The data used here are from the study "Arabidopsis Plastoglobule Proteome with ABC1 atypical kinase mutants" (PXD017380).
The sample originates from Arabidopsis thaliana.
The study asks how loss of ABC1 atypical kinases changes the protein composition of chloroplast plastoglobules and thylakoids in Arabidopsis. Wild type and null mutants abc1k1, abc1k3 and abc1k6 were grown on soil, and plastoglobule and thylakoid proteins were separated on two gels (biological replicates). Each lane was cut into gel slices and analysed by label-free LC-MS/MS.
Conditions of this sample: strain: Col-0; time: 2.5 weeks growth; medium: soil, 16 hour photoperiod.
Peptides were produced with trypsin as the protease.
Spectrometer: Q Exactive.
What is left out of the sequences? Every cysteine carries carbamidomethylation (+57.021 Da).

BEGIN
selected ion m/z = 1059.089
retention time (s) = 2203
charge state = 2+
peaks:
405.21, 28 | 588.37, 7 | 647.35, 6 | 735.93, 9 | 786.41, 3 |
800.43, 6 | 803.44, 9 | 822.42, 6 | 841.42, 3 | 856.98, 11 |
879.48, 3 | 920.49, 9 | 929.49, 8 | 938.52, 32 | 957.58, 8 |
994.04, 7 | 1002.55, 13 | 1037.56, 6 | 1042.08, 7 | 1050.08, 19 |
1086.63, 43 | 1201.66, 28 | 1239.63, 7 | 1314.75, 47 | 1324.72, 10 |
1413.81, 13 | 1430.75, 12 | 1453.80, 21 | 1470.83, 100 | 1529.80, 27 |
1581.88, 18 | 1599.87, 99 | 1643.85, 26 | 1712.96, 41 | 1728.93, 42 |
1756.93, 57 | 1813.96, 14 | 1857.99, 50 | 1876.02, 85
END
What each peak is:
405.21: b3
588.37: y5
647.35: b5
735.93: y13++
786.41: b7-NH3
800.43: y14++
803.44: b7
822.42: b14++
856.98: y15++
920.49: b16-H2O++
929.49: b16++
938.52: y16++
957.58: y8
994.04: y17-NH3++
1002.55: y17++
1050.08: precursor-H2O++
1086.63: y9
1201.66: y10
1314.75: y11
1413.81: y12
1430.75: b12
1453.80: y13-NH3
1470.83: y13
1529.80: b13
1581.88: y14-H2O
1599.87: y14
1643.85: b14
1712.96: y15
1728.93: a15
1756.93: b15
1857.99: b16
1876.02: y16
Rank 1: LQYLEGVIDERNVNITLK
ID confidence: 99%
Not ruled out: none
Modifications: none | Elemental formula: C94H157N25O30 | Calculated monoisotopic mass: 2116.1528 Da | Bonds covered: 15 of 17 | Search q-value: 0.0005